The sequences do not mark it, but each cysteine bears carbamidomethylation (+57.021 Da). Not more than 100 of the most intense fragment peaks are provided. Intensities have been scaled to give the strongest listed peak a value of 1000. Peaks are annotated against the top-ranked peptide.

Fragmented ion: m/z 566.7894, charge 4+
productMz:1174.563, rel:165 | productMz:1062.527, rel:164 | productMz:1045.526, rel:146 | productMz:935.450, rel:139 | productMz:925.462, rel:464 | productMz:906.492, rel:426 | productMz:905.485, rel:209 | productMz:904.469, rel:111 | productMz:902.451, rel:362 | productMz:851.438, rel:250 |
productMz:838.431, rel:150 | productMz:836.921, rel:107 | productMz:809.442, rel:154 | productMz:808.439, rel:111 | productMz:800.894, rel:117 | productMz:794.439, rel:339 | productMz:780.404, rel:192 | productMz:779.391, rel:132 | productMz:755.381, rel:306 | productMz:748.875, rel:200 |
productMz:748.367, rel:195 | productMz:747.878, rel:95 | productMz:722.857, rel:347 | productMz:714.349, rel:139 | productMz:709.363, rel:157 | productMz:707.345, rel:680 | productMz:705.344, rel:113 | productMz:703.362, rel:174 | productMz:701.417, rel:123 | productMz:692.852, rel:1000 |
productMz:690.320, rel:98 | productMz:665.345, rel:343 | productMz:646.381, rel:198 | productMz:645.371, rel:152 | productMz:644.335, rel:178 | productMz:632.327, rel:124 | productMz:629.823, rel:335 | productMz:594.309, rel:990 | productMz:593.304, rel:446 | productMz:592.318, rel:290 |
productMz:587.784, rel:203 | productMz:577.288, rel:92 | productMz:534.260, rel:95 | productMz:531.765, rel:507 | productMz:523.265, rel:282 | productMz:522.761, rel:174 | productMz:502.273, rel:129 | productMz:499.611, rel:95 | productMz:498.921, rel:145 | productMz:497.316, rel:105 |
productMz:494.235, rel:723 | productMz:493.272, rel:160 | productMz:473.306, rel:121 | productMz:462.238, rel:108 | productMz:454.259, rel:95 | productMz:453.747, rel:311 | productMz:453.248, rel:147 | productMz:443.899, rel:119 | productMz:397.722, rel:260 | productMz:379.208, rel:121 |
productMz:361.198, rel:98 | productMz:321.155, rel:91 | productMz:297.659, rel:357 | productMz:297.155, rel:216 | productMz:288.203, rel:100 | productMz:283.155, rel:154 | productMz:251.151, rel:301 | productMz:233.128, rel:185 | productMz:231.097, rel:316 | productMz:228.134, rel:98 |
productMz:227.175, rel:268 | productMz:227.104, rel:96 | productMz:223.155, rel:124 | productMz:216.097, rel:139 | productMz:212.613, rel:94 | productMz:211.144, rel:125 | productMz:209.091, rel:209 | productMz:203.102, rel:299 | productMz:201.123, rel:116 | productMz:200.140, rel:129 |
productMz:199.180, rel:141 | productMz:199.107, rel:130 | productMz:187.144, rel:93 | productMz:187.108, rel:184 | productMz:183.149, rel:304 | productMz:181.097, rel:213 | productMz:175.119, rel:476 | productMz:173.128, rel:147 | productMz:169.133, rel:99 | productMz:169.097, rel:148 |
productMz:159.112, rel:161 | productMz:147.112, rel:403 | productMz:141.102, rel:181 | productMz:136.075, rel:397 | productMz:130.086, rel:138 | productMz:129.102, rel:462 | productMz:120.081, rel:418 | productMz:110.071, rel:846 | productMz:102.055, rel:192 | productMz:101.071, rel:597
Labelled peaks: 594.309 is y5, 110.071 is imm. H, 494.235 is b4, 707.345 is b6, 101.071 is imm. Q, 531.765 is y9++, 175.119 is y1, 925.462 is y8, 593.304 is b5, 297.659 is y5++, 722.857 is y13++, 665.345 is y12++, 629.823 is y11++, 755.381 is p+++, 251.151 is b2, 297.155 is b5++, 522.761 is y9-H2O++, 1062.527 is y9, 838.431 is y7, 935.450 is b8, 714.349 is y13-NH3++, 223.155 is a2, 379.208 is b3, 443.899 is y12+++, 705.344 is b13-NH3++, 361.198 is b3-H2O, 690.320 is b6-NH3, 577.288 is y5-NH3
Suggested sequence: HLQDVNIDAPVHSMLPGHQR
How sure: 99%
Lower-ranked matches: n/a
PTMs: none
Molecular formula: C97H154N32O29S
Calculated monoisotopic mass: 2263.1280 Da
Precursor mass error: +0.2 ppm
Matched intensity: 40%
Cleavages seen: 13 of 19
Observed mass: 2263.128 Da

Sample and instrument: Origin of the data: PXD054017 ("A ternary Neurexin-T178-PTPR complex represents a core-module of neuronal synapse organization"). Species listed for the study: Mus musculus and Rattus norvegicus. Sample conditions: material: brain membrane fraction; treatment: none (input membranes); method: Q Exactive HF-X, HCD top25. The proteins were cleaved with trypsin. MS/MS fragmentation: HCD.